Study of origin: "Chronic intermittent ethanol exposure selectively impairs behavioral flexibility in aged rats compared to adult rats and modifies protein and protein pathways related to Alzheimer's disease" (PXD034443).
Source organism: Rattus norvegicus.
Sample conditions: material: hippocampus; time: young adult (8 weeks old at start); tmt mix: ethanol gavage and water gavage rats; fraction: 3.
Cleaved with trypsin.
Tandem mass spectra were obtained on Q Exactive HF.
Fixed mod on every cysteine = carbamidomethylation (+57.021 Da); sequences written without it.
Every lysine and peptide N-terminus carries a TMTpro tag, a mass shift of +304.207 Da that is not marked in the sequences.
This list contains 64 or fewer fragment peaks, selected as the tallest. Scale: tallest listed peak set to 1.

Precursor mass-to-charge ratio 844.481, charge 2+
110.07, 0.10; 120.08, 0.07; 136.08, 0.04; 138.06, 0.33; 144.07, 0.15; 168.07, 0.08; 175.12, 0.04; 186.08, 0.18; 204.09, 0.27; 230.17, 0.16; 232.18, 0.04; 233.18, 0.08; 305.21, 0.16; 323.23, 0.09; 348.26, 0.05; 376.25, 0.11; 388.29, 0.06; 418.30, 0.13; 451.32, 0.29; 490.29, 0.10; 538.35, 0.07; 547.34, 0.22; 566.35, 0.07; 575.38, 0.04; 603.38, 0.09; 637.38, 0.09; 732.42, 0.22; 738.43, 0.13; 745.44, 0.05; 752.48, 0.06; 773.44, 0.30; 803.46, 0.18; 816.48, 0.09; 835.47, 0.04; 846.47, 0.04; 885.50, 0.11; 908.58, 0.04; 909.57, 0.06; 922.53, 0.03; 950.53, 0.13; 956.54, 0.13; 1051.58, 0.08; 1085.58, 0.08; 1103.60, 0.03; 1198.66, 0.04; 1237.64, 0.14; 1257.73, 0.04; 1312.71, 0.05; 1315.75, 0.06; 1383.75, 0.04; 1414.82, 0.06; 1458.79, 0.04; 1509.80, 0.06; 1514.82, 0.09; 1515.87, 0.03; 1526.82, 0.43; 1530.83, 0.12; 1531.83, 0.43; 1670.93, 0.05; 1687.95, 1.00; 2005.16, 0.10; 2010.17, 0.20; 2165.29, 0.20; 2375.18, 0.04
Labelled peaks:
ion	m/z
y1	451.32
y2	566.35
y3	637.38
y4	738.43
y5	885.50
y6	956.54
y7	1085.58
y8	1198.66
y9	1312.71
b1	376.25
b2	490.29
b3	603.38
b4	732.42
b5	803.46
b6	950.53
b7	1051.58
b9	1237.64
a1	348.26
a3	575.38
a6	922.53
parent-H2O²⁺	835.47
parent	1687.95
imm. F	120.08
cleaved tag	305.21
Leading candidate: ANLEAFTADK (secure, 99%)
Modifications: only the fixed ones; Matched intensity: 42%; Cleavages seen: 9 of 9; Protein: Kinesin-1 heavy chain (Kif5b, Q2PQA9); Organism: Rattus norvegicus; Precursor neutral mass: 1686.947 Da; Residues whose order the peaks leave open: none